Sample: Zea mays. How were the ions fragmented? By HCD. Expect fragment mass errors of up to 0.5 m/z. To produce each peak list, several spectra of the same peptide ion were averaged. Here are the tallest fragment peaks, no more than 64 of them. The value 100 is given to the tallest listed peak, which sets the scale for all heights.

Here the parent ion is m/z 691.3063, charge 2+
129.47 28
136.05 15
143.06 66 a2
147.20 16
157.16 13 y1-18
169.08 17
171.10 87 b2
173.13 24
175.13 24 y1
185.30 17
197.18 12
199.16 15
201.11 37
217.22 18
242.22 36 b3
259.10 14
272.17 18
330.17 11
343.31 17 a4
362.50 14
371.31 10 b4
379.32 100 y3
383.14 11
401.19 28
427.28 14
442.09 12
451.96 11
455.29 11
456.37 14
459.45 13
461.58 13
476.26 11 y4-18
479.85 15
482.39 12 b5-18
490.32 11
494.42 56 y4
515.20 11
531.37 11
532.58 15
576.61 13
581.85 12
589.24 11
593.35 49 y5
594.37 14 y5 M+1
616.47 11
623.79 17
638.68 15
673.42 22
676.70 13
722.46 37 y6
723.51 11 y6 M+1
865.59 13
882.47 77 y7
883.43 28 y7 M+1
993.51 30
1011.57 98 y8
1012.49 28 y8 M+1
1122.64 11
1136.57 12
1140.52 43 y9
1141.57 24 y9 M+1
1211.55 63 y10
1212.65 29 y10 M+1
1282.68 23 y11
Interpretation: VAAEEC(+57.02)EVDGFR (very high, 99%)
Molecular formula: C57H88N16O22S
Monoisotopic mass: 1380.5980 Da
Share of listed intensity explained: 60%